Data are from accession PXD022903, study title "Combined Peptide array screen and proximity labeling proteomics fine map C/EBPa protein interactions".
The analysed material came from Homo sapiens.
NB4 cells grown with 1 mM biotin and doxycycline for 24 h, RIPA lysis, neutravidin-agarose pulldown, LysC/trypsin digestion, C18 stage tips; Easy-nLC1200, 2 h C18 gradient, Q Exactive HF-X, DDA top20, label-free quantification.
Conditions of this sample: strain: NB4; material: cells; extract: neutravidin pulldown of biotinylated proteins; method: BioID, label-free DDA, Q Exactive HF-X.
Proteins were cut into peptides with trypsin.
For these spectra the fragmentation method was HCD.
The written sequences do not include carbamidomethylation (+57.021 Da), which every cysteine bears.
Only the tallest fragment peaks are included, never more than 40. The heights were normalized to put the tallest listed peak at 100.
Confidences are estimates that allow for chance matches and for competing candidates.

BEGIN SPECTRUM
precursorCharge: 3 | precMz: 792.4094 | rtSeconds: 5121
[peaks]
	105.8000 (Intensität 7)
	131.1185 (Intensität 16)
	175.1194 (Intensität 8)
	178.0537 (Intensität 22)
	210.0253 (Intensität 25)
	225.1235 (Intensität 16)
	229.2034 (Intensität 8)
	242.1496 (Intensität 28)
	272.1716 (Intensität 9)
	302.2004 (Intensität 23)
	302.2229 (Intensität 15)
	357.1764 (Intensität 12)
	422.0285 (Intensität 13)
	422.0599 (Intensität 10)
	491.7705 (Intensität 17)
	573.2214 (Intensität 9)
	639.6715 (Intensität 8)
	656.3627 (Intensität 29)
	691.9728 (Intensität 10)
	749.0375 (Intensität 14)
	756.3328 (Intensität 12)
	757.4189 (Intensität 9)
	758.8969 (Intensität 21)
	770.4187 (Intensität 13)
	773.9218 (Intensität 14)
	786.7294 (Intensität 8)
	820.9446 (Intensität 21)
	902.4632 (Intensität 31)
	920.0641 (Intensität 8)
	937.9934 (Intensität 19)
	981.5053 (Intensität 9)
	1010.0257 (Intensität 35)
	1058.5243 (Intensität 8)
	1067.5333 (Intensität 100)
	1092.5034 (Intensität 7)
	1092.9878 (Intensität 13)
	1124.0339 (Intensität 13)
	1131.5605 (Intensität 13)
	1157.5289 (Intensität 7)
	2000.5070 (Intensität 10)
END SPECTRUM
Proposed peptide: LQDGSAYTIDWSREPLPGLTR
Estimated confidence: 0.99
Also possible: nothing close
Mods: none
Error: +6.2 ppm
From protein: Leukocyte receptor cluster member 8 (LENG8, Q96PV6)
Species: Homo sapiens
Precursor neutral mass: 2374.206 Da
Peak labels: {"175.12": "y1", "225.12": "b2-NH3", "242.15": "b2", "357.18": "b3", "656.36": "y11++", "770.42": "y13++", "786.73": "precursor-NH3+++", "820.94": "y14++", "902.46": "y15++", "937.99": "y16++", "981.51": "y17++", "1010.03": "y18++", "1058.52": "y19-H2O++", "1067.53": "y19++", "1131.56": "y20++"}